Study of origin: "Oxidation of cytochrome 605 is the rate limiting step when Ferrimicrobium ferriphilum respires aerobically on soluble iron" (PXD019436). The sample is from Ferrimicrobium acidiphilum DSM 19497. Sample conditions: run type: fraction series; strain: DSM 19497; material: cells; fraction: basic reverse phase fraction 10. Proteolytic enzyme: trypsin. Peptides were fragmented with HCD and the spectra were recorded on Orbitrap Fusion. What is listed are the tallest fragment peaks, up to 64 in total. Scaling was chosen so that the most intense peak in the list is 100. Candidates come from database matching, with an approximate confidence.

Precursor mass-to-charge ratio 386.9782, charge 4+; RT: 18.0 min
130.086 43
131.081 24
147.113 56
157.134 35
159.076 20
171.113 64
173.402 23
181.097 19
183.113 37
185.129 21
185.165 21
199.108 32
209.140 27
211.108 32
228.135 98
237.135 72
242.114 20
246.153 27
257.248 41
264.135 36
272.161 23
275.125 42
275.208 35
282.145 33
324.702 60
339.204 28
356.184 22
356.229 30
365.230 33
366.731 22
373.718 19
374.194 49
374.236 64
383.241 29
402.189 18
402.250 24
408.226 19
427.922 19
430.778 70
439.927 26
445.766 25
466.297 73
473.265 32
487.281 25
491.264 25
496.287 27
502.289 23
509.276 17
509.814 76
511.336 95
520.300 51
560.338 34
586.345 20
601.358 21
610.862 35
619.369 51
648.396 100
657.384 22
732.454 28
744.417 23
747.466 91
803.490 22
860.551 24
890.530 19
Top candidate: INPTTSAIVHHVKK
Match probability: 99%
Formula: C69H117N21O19
Bond coverage: 11 of 13
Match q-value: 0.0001
Protein match: NADH-quinone oxidoreductase subunit M (nuoM, A0A0D8FWL1)
Species: Ferrimicrobium acidiphilum
Measured neutral mass: 1543.884 Da
Annotation: y(5) = 648.40 | b(2) = 228.14 | y(4) = 511.34 | y(6) = 747.47 | y(9)^2 = 509.81 | y(8)^2 = 466.30 | internal VH = 237.14 | y(7)^2 = 430.78 | y(6)^2 = 374.24 | internal PT-CO = 171.11 | y(5)^2 = 324.70 | y(1) = 147.11 | internal VHH = 374.19 | y(1)-NH3 = 130.09 | internal HH = 275.13 | y(11)^2 = 610.86 | y(2) = 275.21 | internal AI-CO = 157.13 | y(10)^2 = 560.34 | internal HVK = 365.23 | b(2)-NH3 = 211.11 | internal VHHV = 473.27 | internal PT = 199.11 | internal VH-CO = 209.14 | y(12)^3 = 439.93 | internal IVHH = 487.28 | y(7) = 860.55 | internal SA-CO = 131.08 | internal SAI = 272.16 | internal HHVK = 502.29 | internal AI = 185.13 | internal SA = 159.08 | internal PT-H2O = 181.10 | b(4)-H2O = 408.23 | b(5)-H2O = 509.28